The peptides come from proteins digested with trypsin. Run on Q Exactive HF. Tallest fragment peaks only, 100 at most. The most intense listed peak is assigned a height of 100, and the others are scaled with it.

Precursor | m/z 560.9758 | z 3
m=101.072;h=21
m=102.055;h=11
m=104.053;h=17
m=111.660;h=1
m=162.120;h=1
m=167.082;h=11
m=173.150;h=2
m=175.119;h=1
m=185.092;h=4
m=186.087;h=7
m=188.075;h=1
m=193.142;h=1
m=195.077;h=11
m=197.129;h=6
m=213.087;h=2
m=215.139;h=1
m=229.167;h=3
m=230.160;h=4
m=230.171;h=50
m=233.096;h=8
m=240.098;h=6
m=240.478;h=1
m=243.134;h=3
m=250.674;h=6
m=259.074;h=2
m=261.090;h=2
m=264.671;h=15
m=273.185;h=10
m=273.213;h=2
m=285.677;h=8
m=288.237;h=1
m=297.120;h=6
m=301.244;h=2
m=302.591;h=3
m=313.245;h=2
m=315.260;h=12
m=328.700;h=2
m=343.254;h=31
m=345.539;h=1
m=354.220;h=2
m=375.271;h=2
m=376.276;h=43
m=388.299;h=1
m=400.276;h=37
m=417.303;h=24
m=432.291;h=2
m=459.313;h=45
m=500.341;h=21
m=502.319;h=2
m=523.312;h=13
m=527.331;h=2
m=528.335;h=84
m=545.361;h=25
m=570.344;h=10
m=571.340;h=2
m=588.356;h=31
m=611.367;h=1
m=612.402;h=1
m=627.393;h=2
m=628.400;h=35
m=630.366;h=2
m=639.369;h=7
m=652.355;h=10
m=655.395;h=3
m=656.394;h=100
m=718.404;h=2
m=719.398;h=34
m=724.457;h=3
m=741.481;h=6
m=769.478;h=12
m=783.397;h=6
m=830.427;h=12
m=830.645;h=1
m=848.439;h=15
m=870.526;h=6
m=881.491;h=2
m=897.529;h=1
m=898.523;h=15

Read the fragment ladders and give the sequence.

From precursor m/z 560.9758 and charge 3+, the neutral mass comes to 1679.906 Da.

y series read C-terminus first; origin at water plus a proton (19.018):
y1 376.276: +357.258 = K(+229.16)
y2 523.312: +147.036 = M(+15.99)
y3 652.355: +129.043 = E
y4 783.397: +131.042 = M
Spacing between the final y ion and MH+: 897.52 = residues left unassigned

Here is the b series, read from the N-terminus and starting from a proton (1.007):
b1 343.254: +342.247 = L/I with the terminal +229.16
b2 400.276: +57.022 = G
b3 528.335: +128.059 = Q
b4 656.394: +128.059 = Q
b5 769.478: +113.084 = L/I
b6 898.523: +129.045 = E

So the match is (tmt)-IGQQIEMEM(ox)K(tmt), and its mass works out to 1679.899 Da. Caveat: nothing in these steps tells L from I.

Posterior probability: 0.99
Fragment annotation: 101.072 Imm-Q; 102.055 Imm-E; 104.053 Imm-M; 186.087 int(GQ); 215.139 int(IE-CO); 230.171 tag ion; 233.096 int(EM-CO); 243.134 int(IE); 261.090 int(EM); 315.260 a1; 343.254 b1; 376.276 y1; 400.276 b2; 459.313 y2-CH4SO; 500.341 a3; 523.312 y2; 528.335 b3; 588.356 y3-CH4SO; 628.400 a4; 639.369 b4-NH3; 652.355 y3; 656.394 b4; 719.398 y4-CH4SO; 741.481 a5; 769.478 b5; 783.397 y4; 848.439 y5-CH4SO; 870.526 a6; 881.491 b6-NH3; 898.523 b6